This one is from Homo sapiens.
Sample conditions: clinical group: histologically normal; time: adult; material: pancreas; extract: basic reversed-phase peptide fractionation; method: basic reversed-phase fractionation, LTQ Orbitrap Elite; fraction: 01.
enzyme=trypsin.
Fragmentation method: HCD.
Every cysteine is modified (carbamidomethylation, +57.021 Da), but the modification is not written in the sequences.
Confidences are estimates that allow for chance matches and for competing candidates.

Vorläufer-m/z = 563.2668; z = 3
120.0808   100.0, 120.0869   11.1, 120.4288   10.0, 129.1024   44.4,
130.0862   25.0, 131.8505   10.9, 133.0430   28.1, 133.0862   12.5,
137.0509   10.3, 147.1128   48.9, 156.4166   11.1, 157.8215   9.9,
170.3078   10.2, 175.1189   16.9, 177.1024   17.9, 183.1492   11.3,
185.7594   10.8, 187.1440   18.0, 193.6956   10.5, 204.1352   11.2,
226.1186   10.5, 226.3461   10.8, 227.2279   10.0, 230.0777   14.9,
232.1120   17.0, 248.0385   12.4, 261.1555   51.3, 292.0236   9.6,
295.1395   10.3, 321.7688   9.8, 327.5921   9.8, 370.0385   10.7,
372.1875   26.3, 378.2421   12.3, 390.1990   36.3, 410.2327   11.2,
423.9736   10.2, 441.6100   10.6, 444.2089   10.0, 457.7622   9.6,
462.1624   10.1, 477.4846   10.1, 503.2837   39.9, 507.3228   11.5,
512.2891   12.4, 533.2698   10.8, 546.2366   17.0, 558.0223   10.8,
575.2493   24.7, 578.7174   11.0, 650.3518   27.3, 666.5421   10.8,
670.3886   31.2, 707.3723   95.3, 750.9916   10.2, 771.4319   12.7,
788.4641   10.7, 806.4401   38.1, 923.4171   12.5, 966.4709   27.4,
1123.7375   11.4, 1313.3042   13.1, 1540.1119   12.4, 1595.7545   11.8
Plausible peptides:
  ITN[Deamidated]NMFCVGFLEGGK (confidence 0.50)
  ITNN[Deamidated]MFCVGFLEGGK (confidence 0.45)
The doubt is over which residue is modified.
Protein match: Trypsin-2 (PRSS2, P07478) | Species: Homo sapiens
Fragment matches, taking the likeliest candidate: 120.0808 imm(F), 129.1024 y1-18, 130.0862 y1-17, 133.0430 imm(C(cam)), 147.1128 y1, 187.1440 a2, 204.1352 y2, 230.0777 internal N[Deamidated]N, 261.1555 y3, 372.1875 y4-18, 390.1990 y4, 444.2089 b4, 462.1624 internal TN[Deamidated]NM, 503.2837 y5, 575.2493 b5, 650.3518 y6, 707.3723 y7, 806.4401 y8, 966.4709 y9